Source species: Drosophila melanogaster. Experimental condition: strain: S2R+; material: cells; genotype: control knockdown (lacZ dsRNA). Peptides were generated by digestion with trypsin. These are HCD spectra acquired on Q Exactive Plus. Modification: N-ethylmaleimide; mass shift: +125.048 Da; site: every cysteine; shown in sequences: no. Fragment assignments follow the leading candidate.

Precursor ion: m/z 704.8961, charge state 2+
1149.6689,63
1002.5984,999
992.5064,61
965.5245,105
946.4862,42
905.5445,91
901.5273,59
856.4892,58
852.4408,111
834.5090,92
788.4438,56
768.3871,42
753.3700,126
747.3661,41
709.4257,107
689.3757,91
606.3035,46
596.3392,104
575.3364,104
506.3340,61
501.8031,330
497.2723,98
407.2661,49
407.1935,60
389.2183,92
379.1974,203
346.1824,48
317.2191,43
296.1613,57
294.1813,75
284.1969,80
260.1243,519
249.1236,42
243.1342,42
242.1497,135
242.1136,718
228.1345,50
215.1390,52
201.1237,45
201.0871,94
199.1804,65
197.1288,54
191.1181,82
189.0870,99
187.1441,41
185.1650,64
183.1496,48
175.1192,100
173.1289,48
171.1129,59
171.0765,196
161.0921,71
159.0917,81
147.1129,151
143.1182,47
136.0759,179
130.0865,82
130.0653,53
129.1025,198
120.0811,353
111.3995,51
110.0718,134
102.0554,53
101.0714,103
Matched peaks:
147.1129	y1+
294.1813	y2+
407.2661	y3+
506.3340	y4+
834.5090	y7+
905.5445	y8+
1002.5984	y9+
501.8031	y9++
1149.6689	y10+
575.3364	y10++
189.0870	b2+
260.1243	b3+
407.1935	b4+
129.1025	y1-H2O+
130.0865	y1-NH3+
171.0765	b2-H2O+
242.1136	b3-H2O+
161.0921	a2+
379.1974	a4+
242.1497	internal QL
497.2723	internal PASQL
596.3392	internal PASQLV
101.0714	imm Q
120.0811	imm F
Proposed peptide: TSAFPASQLVIFK
Estimated probability: 99%
PTMs: none; Calculated mass: 1407.7762 Da; Error: +1.0 ppm; Bond coverage: 9 of 12; Source protein: Ectopic P granules protein 5 homolog (Epg5, Q9VE34); Precursor neutral mass: 1407.778 Da; Order not fixed by the main ion series: T1-S2, S7-L9